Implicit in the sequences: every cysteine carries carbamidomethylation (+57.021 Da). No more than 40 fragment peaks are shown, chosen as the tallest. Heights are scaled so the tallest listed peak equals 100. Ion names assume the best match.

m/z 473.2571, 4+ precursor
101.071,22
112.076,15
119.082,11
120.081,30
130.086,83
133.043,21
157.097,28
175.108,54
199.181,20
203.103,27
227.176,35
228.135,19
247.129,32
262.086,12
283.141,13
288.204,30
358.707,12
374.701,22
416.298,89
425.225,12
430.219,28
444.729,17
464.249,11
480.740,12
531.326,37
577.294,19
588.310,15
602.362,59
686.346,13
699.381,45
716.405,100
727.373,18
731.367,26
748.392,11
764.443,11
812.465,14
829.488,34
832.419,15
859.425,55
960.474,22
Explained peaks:
416.30	y3 +LRK
531.33	y4 +D
602.36	y5 +A
716.41	y6 +N
358.71	y6 2+
829.49	y7 +L
764.44	y13 2+
203.10	b2 +TT
130.09	y1-NH3
699.38	y6-NH3
812.47	y7-NH3
175.11	a2
228.14	internal-LN
262.09	internal-TC
283.14	internal-PGQ
577.29	internal-CLRF
101.07	imm Q
120.08	imm F
133.04	imm C(cam)
ID: TTCLRFPGQLNADLRK (fairly high)
Mods: only the fixed ones
Chemical formula: C81H136N26O24S
Order not shown by the fragments: L4-Q9, L14-K16

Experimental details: The biological source of the sample is Homo sapiens. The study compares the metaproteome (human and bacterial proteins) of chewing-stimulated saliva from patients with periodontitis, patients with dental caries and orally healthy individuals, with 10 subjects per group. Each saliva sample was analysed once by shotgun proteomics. Sample details: material: stimulated saliva; extract: LysC and trypsin digest; method: nano-LC C18 reversed phase, Q Exactive HF, top12 DDA HCD. Fragmentation technique: HCD.